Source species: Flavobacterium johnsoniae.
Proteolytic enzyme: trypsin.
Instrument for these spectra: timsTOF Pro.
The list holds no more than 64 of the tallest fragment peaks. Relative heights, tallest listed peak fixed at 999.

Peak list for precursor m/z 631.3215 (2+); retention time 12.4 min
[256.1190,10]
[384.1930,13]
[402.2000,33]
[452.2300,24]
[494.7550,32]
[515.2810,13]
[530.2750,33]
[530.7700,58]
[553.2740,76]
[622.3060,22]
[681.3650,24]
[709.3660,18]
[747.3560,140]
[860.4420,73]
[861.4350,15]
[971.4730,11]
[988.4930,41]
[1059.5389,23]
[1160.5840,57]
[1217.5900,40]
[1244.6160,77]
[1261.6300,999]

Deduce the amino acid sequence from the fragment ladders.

In neutral form, the 2+ precursor at m/z 631.3215 has a mass of 1260.628 Da.

The y series is read from the C-terminus and starts from water plus a proton (19.018):
y? 452.2300: +433.2122 = an unresolved gap
y? 553.2740: +101.0440 = T
y? 747.3560: +194.0820 = H(+57.02)
y? 860.4420: +113.0860 = L/I
y? 988.4930: +128.0510 = Q
y? 1059.5389: +71.0459 = A
y? 1160.5840: +101.0451 = T
The gap from the last y ion to the whole peptide (MH+) is 101.05, which corresponds to T

From a start of one proton (1.007), the b ions read from the N-terminal end:
b? 402.2000: +401.1927 = an unresolved gap
b? 515.2810: +113.0810 = L/I
b? 709.3660: +194.0850 = H(+57.02)

Reading, N- to C-terminus: TTAQLH[Carbamidomethyl]T[433.2122 Da] (unresolved stretches are given as masses). L stands for leucine or isoleucine, which have the same mass.

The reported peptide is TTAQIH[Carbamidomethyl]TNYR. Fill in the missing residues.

433.2122 = NYR (calculated 433.207)
Its calculated mass is 1260.621 Da, and the precursor gives 1260.628.

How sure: 0.90
Marked peaks: 452.2300 y3; 553.2740 y4; 747.3560 y5; 860.4420 y6; 988.4930 y7; 494.7550 y7++; 1059.5389 y8; 530.2750 y8++; 1160.5840 y9; 402.2000 b4; 515.2810 b5; 709.3660 b6; 971.4730 y7-NH3; 384.1930 b4-H2O; 1261.6300 prec